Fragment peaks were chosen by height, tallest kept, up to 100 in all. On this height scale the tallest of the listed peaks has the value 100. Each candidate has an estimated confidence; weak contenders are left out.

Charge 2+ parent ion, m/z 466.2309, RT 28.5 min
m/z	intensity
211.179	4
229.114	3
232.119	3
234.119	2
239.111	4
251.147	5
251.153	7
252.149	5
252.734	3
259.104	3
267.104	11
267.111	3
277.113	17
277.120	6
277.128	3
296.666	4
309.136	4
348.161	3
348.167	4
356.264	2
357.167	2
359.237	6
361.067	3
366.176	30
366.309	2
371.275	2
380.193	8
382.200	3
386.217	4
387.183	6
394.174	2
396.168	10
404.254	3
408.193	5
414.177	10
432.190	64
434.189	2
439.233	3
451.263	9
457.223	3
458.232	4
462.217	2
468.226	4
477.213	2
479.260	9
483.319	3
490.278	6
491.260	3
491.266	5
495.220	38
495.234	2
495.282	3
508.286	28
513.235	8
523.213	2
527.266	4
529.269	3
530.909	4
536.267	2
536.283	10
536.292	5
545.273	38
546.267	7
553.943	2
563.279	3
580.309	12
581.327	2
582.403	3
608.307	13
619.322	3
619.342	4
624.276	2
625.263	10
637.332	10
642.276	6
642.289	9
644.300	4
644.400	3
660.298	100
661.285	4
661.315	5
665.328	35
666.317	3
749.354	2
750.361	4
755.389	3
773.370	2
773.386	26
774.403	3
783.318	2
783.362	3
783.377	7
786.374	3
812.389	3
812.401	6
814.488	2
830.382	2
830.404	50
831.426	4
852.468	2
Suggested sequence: TGIDLHEF (confidence 0.99)
Calculated mass: 930.4447 Da; Intensity explained: 52%; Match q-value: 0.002; Precursor neutral mass: 930.447 Da; Stretches of unproven order: E7-F8
Ions assigned: {"251.153": "int(LH)", "267.111": "int(HE)", "277.120": "y2-H2O", "366.176": "int(DLH)", "380.193": "int(LHE)", "387.183": "b4", "414.177": "y3-H2O", "432.190": "y3", "457.223": "precursor-H2O²⁺", "479.260": "int(IDLH)", "495.220": "int(DLHE)", "527.266": "y4-H2O", "545.273": "y4", "619.322": "b6-H2O", "637.332": "b6", "642.289": "y5-H2O", "660.298": "y5", "773.386": "y6", "812.389": "y7-H2O", "830.404": "y7"}

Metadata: Derived from Mus musculus. The sample: material: plasma; extract: endogenous peptide extract. Protease: none. Spectra were acquired on timsTOF HT.